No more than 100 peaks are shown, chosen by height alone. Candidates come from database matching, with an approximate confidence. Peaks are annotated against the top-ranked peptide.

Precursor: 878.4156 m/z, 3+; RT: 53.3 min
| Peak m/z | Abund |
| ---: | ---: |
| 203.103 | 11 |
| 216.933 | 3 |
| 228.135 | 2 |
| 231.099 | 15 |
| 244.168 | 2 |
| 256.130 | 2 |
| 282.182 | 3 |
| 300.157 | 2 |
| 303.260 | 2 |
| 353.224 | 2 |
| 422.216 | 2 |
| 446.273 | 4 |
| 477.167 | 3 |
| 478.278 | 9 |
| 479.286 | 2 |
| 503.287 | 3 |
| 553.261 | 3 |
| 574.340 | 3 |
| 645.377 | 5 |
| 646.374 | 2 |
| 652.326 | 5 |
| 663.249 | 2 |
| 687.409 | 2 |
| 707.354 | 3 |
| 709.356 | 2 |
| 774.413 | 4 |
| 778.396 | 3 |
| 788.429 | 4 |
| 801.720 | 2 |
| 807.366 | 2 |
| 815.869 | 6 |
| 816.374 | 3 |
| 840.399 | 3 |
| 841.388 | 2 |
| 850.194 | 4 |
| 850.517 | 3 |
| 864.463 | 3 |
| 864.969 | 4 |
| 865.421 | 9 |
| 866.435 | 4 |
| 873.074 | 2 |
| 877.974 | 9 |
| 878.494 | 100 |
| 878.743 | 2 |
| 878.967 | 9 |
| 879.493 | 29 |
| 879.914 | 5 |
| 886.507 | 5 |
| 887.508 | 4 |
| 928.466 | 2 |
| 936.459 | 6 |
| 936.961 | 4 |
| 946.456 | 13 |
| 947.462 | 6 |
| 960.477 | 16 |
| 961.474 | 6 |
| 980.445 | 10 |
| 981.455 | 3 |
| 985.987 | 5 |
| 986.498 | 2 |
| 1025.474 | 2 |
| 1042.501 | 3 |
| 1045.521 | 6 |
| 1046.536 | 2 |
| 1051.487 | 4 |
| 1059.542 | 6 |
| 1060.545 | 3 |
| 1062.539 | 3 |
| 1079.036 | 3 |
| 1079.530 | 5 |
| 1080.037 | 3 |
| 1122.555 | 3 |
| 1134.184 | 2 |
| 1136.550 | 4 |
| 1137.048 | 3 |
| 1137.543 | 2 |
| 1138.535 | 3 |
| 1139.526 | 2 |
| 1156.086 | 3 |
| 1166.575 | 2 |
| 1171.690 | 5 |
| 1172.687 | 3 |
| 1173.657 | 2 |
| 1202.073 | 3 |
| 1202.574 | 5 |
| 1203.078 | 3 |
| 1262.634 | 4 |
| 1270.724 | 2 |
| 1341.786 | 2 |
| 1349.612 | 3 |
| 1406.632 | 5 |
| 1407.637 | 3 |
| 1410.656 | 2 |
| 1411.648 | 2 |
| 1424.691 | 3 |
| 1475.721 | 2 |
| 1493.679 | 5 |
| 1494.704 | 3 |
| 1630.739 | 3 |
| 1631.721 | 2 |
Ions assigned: a2 = 203.103, b2 = 231.099, b4 = 477.167, y4 = 478.278, b5 = 663.249, y6 = 707.354, y7 = 778.396, y22+++ = 801.720, y16-NH3++ = 807.366, y16++ = 815.869, y16++ isotope = 816.374, y8 = 865.421, y18++ = 936.459, y18++ isotope = 936.961, y9 = 980.445, y9 isotope = 981.455, y19++ = 985.987, y10 = 1051.487, y20++ = 1079.036, y20++ isotope = 1079.530, y20++ 2nd isotope = 1080.037, b9-H2O = 1122.555, y21++ = 1136.550, y21++ isotope = 1137.048, y21++ 2nd isotope = 1137.543, y11 = 1138.535, y22++ = 1202.073, y22++ isotope = 1202.574, y22++ 2nd isotope = 1203.078, y13 = 1349.612, y14 = 1406.632, y14 isotope = 1407.637, y15 = 1493.679, y16 = 1630.739
Plausible peptides:
* TEMDWVLKHSGPNSADSANDGFVR, 90%
Modified residues: none
Theoretical neutral mass: 2632.1976 Da
Precursor mass error: +10.4 ppm
Intensity explained: 30%
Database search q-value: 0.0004
Precursor neutral mass: 2632.225 Da
Stretches of unproven order: T1-E2, L7-K8, P12-N13, N19-D20, G21-R24

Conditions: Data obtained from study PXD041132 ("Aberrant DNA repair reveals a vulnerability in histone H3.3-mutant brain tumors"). Source species: Homo sapiens. The sample: strain: U2OS; material: cells (histone gel bands from total extract). Proteins were subjected to digestion with trypsin. The measurements used Q Exactive HF as the mass spectrometer and HCD for fragmentation.